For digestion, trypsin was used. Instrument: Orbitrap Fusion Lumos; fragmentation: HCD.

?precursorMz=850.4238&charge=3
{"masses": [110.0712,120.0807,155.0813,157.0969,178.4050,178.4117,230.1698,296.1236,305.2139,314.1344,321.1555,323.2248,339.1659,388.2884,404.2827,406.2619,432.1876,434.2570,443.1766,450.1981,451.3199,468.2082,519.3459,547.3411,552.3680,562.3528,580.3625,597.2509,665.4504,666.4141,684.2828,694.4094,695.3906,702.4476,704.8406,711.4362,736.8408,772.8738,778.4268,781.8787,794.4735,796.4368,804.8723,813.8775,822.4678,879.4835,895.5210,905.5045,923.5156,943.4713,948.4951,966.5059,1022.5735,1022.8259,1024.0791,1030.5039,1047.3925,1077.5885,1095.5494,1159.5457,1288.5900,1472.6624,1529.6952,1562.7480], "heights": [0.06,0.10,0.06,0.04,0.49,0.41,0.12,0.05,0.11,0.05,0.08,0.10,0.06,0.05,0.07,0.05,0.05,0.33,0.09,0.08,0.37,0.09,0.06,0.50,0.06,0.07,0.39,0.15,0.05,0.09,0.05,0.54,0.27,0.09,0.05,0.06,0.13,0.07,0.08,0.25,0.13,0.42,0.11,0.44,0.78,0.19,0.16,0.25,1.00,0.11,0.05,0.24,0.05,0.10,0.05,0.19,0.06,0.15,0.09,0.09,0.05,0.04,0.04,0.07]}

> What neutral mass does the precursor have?
By the relation M = (m/z − 1.00728) × 3, M is 2548.250 Da.

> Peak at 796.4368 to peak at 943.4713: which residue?
Spacing 147.0345 -> methionine (M) with oxidation, residue mass 147.0354.

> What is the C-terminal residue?
Lysine (K)

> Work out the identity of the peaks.
451.32  y1 +K(tmtpro)
580.36  y2 +E
695.39  y3 +D
796.44  y4 +T
943.47  y5 +M(ox)
1030.50  y6 +S
1159.55  y7 +E
1288.59  y8 +E
1472.66  y10 +PS
736.84  y10++
1529.70  y11 +G
813.88  y12++ +P
434.26  b1 +(tmtpro)-E
547.34  b2 +L
694.41  b3 +F
822.47  b4 +Q
923.52  b5 +T
1077.59  b7 +PG
562.35  y2-H2O
778.43  y4-H2O
966.51  y6-CH4SO
1095.55  y7-CH4SO
704.84  y10-CH4SO++
1562.75  y12-CH4SO
781.88  y12-CH4SO++
804.87  y12-H2O++
905.50  b5-H2O
406.26  a1
519.35  a2
666.41  a3
794.47  a4
895.52  a5
155.08  PG internal
296.12  PSE-H2O internal
314.13  PSE internal
339.17  PGPS internal
443.18  PSEE internal
468.21  PGPSE internal
597.25  PGPSEE internal
120.08  imm(F)
305.21  intact tag

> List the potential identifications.
(tmtpro)-ELFQTPGPSEESM(ox)TDEK(tmtpro) (0.99)

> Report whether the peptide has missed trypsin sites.
It has none.

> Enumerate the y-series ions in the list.
y1, y2, y3, y4, y5, y6, y7, y8, y10, y11 and y12.